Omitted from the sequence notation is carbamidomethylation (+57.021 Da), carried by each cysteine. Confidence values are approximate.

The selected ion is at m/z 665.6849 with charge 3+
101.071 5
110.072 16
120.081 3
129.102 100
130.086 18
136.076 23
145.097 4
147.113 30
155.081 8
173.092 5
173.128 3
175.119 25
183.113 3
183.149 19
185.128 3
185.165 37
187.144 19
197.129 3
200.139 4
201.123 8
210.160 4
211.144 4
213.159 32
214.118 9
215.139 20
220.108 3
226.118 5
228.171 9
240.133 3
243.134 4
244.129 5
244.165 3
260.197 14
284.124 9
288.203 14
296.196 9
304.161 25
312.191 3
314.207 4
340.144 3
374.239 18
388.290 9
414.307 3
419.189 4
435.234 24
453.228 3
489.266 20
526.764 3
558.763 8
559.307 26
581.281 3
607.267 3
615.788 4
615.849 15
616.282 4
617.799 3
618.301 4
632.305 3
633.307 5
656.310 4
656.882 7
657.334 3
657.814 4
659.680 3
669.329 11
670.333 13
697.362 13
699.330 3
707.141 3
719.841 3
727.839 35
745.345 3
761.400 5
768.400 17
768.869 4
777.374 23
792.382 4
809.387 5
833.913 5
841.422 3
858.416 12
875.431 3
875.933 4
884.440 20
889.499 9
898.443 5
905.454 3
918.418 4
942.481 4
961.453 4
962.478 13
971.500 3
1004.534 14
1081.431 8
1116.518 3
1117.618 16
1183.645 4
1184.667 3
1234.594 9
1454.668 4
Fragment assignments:
imm. Q: 101.071
imm. H: 110.072
y1-H2O: 129.102
y1-NH3: 130.086
imm. Y: 136.076
y1: 147.113
b2-H2O: 210.160
b2-NH3: 211.144
b2: 228.171
y2: 260.197
int VTI-H2O: 296.196
b3-NH3: 312.191
int VTI: 314.207
y3: 374.239
y8²⁺: 453.228
y4: 489.266
y12²⁺: 617.799
y12²⁺ iso1: 618.301
parent-H2O³⁺: 659.680
y6: 697.362
y13²⁺: 699.330
y14²⁺: 727.839
y7: 768.400
y15-NH3²⁺: 768.869
y15²⁺: 777.374
y16²⁺: 833.913
y17-H2O²⁺: 875.431
y17-NH3²⁺: 875.933
y17²⁺: 884.440
y8: 905.454
y9: 962.478
y12: 1234.594
y14: 1454.668
Putative peptide: KVTIVGYGSQGHAHAN(+0.98)NLK
Est. probability: 0.85
Runners-up: KVTIVGYGSQGHAHANN(+0.98)LK 0.15
The doubt is over which residue is modified.
Chemical formula: C87H139N27O27
Calculated mass: 1994.0334 Da
Error: -0.3 ppm
Backbone bonds with an ion: 14 of 18
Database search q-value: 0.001
Stretches of unproven order: K1-V2, G8-Q10, H14-A15

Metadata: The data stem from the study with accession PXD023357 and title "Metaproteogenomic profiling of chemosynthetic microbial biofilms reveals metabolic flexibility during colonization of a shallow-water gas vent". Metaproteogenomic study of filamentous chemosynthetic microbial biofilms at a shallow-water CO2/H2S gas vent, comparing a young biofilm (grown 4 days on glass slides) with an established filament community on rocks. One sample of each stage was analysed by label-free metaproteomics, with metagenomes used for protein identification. Sample details: organism: microbial mat metagenome (Epsilon- and Gammaproteobacteria); material: filamentous microbial biofilm; setting: shallow-water marine gas vent, about 3 m depth; extract: total protein, Laemmli buffer and urea, in-gel trypsin digest; method: label-free nanoLC-MS/MS, C18, Q Exactive HF, data-dependent acquisition. Proteolysis: trypsin.